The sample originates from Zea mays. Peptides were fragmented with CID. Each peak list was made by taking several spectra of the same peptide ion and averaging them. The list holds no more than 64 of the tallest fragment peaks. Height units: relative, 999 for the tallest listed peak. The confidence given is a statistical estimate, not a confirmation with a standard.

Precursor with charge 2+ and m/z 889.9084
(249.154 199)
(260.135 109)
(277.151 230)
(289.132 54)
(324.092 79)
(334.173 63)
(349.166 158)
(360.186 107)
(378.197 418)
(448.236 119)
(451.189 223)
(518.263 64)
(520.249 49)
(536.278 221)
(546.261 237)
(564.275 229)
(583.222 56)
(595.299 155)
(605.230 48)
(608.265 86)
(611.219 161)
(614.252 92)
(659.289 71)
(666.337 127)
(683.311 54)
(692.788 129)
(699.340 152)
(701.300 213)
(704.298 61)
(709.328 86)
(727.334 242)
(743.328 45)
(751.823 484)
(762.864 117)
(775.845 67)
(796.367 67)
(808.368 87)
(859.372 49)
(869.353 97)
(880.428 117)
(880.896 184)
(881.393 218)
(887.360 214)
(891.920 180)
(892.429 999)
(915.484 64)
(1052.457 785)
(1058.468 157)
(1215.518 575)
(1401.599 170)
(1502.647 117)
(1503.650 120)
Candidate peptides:
1) YITWYC[+57.0215]PEAFVDSK (0.99)
Mods: carbamidomethylation on C6 | Calculated mass: 1777.8022 Da | Explained intensity: 84% | Backbone bonds with an ion: 10 of 13 | Stretches of unproven order: P7-E8, D12-K14
Annotation: 249.154 [a_2]; 277.151 [b_2]; 324.092 [int YC[+57.0215]]; 349.166 [y_3]; 360.186 [b_3-H2O]; 378.197 [b_3]; 448.236 [y_4]; 451.189 [int TWY]; 536.278 [a_4]; 546.261 [b_4-H2O]; 564.275 [b_4]; 595.299 [y_5]; 608.265 [y_10^2]; 611.219 [int TWYC[+57.0215]]; 659.289 [int PEAFVD]; 666.337 [y_6]; 692.788 [y_11-NH3^2]; 699.340 [a_5]; 701.300 [y_11^2]; 709.328 [b_5-H2O]; 727.334 [b_5]; 751.823 [y_12^2]; 808.368 [y_13^2]; 859.372 [a_6]; 869.353 [b_6-H2O]; 880.896 [precursor-H2O^2]; 881.393 [precursor-NH3^2]; 887.360 [b_6]; 892.429 [y_8]; 1052.457 [y_9]; 1215.518 [y_10]; 1401.599 [y_11]; 1502.647 [y_12]; 1503.650 [y_12 M+1]